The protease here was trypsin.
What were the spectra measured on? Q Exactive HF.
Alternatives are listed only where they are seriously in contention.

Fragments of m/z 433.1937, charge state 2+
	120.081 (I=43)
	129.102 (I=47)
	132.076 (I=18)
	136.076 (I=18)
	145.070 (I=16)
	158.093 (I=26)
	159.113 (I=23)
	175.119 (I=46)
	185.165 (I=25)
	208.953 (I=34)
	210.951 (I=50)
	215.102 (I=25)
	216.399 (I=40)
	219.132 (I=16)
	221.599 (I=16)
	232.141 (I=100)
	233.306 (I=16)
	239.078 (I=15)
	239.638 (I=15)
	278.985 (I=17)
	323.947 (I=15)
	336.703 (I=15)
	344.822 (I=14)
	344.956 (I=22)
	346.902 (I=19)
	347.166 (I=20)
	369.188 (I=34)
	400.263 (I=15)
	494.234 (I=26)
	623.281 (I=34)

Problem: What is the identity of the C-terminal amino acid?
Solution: That is arginine (R).

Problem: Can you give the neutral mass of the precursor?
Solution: A neutral mass of 864.373 Da follows from (m/z − 1.00728) × 2.

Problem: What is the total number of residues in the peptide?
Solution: 7 residues.

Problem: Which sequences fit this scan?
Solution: NQEFDGR
Est. probability: 98%

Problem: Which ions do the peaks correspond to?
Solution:
175.119,y(1)
232.141,y(2)
347.166,y(3)
494.234,y(4)
623.281,y(5)
158.093,y(1)-NH3
120.081,imm F